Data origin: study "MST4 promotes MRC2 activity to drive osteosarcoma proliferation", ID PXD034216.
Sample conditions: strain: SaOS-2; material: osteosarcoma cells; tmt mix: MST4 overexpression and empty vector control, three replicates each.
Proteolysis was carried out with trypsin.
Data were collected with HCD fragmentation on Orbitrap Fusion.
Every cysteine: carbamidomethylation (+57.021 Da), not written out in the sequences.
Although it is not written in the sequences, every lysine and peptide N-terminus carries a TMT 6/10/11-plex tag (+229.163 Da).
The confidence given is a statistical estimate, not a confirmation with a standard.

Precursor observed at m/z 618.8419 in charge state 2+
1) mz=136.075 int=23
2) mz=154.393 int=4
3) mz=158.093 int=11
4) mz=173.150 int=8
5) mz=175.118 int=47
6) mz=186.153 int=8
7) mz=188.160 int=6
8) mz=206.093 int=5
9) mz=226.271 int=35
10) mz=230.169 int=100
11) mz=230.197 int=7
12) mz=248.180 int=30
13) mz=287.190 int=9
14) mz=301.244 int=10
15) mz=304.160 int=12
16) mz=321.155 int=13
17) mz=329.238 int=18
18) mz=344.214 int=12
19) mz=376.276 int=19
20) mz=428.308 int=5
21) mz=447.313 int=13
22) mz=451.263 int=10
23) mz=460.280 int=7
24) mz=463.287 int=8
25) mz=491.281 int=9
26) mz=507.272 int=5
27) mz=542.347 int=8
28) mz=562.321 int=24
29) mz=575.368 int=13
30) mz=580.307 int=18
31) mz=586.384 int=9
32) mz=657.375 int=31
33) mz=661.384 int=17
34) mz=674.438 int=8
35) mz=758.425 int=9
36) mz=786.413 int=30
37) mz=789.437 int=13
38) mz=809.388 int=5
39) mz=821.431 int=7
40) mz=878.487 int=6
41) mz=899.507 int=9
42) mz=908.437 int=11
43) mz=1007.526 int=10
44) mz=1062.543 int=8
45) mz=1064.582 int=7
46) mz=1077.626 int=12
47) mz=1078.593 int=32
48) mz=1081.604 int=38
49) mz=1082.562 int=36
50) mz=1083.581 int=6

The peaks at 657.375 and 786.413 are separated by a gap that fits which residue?
For a gap of 129.038, the match is glutamate (E), with residue mass 129.043.

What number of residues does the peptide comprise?
Residue count: 8.

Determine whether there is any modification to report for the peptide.
None.

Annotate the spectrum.
175.12 = y(1) +R, 451.26 = y(3) +LY, 580.31 = y(4) +E, 809.39 = y(6) +ND, 908.44 = y(7) +V, 329.24 = b(1) +V, 428.31 = b(2) +V, 542.35 = b(3) +N, 657.38 = b(4) +D, 786.41 = b(5) +E, 899.51 = b(6) +L, 158.09 = y(1)-17, 321.16 = y(2)-17, 301.24 = a(1), 758.43 = a(5), 136.08 = immonium Y, 230.17 = intact tag

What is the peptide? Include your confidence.
VVNDELYR
Posterior probability: 99%
Competing matches: none in contention

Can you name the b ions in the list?
b1, b2, b3, b4, b5 and b6.

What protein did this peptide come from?
Type II inositol 1,4,5-trisphosphate 5-phosphatase (INPP5B, P32019), residues 642 to 649.

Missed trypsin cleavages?
None.